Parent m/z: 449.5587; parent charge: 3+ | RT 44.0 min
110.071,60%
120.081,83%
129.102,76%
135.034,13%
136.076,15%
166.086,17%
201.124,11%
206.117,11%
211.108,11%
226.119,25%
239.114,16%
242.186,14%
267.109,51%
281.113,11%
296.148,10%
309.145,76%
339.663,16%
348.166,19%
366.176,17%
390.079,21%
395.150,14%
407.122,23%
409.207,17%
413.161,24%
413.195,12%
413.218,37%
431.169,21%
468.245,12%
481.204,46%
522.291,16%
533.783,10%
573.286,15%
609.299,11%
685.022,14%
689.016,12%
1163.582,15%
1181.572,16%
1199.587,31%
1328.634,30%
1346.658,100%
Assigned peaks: 110.07 [immonium H] | 120.08 [immonium F] | 166.09 [y1+] | 239.11 [a2+] | 242.19 [LK internal] | 267.11 [b2+] | 281.11 [y2+] | 296.15 [b5-H2O++] | 339.66 [b6-H2O++] | 348.17 [b3-H2O+] | 366.18 [b3+] | 409.21 [y3+] | 413.20 [b7++] | 481.20 [b4+] | 522.29 [y4+] | 533.78 [b9++] | 609.30 [b5+] | 1181.57 [b10+] | 1346.66 [precursor+]
Candidates: {"HEVDKSELKDF": "99%"}
Mods: none; Precursor mass error: +2.1 ppm; Share of listed intensity explained: 52%; Bond coverage: 8 of 10; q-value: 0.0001; Protein match: Ras GTPase-activating protein-binding protein 1 (G3BP1, Q13283); Species: Homo sapiens; Measured neutral mass: 1345.654 Da; Order taken from the database: H1-E2, S6-E7

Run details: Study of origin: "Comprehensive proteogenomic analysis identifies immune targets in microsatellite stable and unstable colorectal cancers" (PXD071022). The sample was prepared from Homo sapiens. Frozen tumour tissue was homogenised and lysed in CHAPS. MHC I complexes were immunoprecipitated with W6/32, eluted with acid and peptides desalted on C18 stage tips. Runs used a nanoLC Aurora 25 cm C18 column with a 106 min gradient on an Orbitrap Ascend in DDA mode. Sample details: material: primary tumor tissue (sigmoid colon); clinical group: colon adenocarcinoma; extract: HLA class I peptides (W6/32 immunoprecipitation). The peptides were measured without protease digestion. Recorded on Orbitrap Ascend.